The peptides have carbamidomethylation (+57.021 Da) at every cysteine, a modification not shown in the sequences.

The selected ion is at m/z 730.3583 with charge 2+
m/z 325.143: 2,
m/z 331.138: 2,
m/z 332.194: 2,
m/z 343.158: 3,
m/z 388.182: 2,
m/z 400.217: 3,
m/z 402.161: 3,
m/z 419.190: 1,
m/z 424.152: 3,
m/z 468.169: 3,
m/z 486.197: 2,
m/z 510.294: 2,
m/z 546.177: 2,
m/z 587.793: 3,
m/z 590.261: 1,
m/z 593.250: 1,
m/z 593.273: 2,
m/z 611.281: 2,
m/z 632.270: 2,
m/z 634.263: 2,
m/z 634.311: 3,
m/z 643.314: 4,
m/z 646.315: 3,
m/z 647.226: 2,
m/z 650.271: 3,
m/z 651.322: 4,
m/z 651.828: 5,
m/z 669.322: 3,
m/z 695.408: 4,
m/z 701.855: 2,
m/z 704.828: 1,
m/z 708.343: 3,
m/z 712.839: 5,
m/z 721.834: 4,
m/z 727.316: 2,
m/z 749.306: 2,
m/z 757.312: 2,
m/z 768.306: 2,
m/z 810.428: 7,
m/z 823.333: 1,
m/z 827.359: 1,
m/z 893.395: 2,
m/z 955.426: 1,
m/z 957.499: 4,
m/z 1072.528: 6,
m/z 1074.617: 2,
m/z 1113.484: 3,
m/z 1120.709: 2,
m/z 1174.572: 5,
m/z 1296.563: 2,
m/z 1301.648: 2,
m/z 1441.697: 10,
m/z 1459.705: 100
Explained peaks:
- 510.294: y4
- 695.408: y6
- 810.428: y7
- 957.499: y8
- 1072.528: y9
- 1301.648: y11
- 651.322: y11^2
- 701.855: y12^2
- 388.182: b4
- 650.271: b6
- 1113.484: b10
- 632.270: b6-H2O
- 1296.563: b12-NH3
- 721.834: precursor-NH3^2
- 1459.705: precursor
- 651.828: y11^2 M+1
Rank 1: GTQTDFDGKYSIK
Chance of being right: 99%
Alternative assignments: none close
Modified residues: none; Formula: C64H98N16O23; Precursor error: +2.0 ppm; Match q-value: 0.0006; From protein: SusC/RagA family protein (BKM63_03350, A0A1J7BY85); Taxon: Flavobacterium johnsoniae; Peptide ends: one end was not made by the enzyme; Residues the ladder does not order: Q3-T4, G8-K9, S11-K13

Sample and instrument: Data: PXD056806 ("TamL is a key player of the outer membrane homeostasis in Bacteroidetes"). Origin (species): Flavobacterium johnsoniae. enzyme=trypsin. Which instrument? timsTOF Pro.